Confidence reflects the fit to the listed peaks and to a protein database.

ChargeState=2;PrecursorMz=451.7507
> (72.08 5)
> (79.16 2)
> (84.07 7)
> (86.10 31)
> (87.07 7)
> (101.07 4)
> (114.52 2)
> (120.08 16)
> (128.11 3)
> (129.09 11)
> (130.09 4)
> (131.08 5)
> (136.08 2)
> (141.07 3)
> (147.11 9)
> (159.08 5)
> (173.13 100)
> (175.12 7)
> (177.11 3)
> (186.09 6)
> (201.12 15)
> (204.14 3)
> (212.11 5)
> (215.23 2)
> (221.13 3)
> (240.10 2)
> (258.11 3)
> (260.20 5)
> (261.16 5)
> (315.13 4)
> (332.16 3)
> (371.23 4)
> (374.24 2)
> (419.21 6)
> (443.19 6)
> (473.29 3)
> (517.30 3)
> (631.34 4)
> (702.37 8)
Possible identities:
1. SLANEQIK, probability 0.99
Elemental formula: C38H67N11O14; Calculated monoisotopic mass: 901.4869 Da; Intensity explained: 62%; Protein: Pseudouridine synthase (rluD, A0A0H2ZLJ4); Protein positions: 25-32
Annotation:
147.11  y1
260.20  y2
517.30  y4
631.34  y5
702.37  y6
201.12  b2
130.09  y1-NH3
371.23  y3-NH3
173.13  a2
186.09  int. AN
315.13  int. ANE
86.10  immonium L/I
101.07  immonium Q

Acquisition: The study covers Streptococcus pneumoniae TIGR4 and Streptococcus pneumoniae D39. The protease used was trypsin. Acquisition was done on Q Exactive HF.